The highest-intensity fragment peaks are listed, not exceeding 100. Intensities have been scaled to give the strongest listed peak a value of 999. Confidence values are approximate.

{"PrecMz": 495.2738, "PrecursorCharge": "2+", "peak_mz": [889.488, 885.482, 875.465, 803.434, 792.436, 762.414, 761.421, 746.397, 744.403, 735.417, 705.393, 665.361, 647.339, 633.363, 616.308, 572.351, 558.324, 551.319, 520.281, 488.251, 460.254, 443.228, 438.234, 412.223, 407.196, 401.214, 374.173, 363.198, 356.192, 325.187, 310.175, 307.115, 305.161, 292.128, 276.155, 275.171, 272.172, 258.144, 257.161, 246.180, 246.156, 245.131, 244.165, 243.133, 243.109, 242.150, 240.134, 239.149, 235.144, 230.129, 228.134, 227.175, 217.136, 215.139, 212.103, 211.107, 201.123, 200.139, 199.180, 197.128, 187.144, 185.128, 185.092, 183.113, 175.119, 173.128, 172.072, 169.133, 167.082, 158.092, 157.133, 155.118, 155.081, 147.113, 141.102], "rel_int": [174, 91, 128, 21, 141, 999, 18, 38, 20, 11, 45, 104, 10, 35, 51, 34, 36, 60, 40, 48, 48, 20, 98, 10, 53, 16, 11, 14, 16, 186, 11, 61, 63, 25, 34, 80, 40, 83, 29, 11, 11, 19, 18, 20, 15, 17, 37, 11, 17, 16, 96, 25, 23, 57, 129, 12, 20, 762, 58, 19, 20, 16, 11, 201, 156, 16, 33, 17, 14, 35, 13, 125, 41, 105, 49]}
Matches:
1. NLPNLYQK | confident, 99%
Modified residues: none | Calculated mass: 988.5342 Da | Explained intensity: 55% | Cleavages seen: 6 of 7 | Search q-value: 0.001 | Observed mass: 988.533 Da
Ions assigned: y1 = 147.113, y2 = 275.171, y3 = 438.234, y4 = 551.319, y5 = 665.361, y6 = 762.414, b2 = 228.134, b3 = 325.187, y2-H2O = 257.161, y2-NH3 = 258.144, b2-NH3 = 211.107, a2 = 200.139, int. PN = 212.103, int. YQ = 292.128, int. PNLY = 488.251, int. PNLYQ = 616.308

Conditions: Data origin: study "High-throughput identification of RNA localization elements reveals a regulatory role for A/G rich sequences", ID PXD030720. Sample species: Mus musculus. Cleavage enzyme: trypsin. Note that the instrument was Q Exactive HF. Charge deconvolution was applied to those fragments whose charge was readable.